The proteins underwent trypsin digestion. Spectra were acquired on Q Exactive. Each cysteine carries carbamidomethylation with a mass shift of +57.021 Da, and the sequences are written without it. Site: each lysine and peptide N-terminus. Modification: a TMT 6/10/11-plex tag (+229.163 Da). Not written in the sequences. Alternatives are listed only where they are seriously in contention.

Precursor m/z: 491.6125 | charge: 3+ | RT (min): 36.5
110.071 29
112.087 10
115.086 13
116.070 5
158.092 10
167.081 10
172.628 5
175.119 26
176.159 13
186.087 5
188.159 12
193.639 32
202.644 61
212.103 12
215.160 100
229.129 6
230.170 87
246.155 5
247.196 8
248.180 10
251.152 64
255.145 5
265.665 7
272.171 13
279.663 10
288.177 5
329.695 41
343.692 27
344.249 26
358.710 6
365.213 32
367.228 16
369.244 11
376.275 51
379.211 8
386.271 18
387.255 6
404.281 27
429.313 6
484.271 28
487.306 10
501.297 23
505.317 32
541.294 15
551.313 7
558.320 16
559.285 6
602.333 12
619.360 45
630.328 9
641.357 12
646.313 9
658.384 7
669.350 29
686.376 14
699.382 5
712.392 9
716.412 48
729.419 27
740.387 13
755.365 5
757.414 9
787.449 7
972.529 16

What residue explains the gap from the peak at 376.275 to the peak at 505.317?
The distance between the peaks is 129.042, which fits the residue mass of glutamate (E), 129.043.

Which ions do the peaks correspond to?
  376.28 y1
  505.32 y2
  619.36 y3
  716.41 y4
  358.71 y4^2
  787.45 y5
  972.53 y7
  386.27 b1
  193.64 b1^2
  501.30 b2
  251.15 b2^2
  558.32 b3
  279.66 b3^2
  686.38 b4
  343.69 b4^2
  757.41 b5
  379.21 b5^2
  487.31 y2-H2O
  602.33 y3-NH3
  699.38 y4-NH3
  484.27 b2-NH3
  541.29 b3-NH3
  669.35 b4-NH3
  740.39 b5-NH3
  658.38 a4
  729.42 a5
  158.09 int(GQ-CO)
  186.09 int(GQ)
  212.10 int(PN)
  112.09 Imm-R-NH3
  230.17 whole tag

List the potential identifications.
* RN[Deamidated]GQAPNEK	very high, 99%

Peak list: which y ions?
y1, y2, y3, y4, y5 and y7.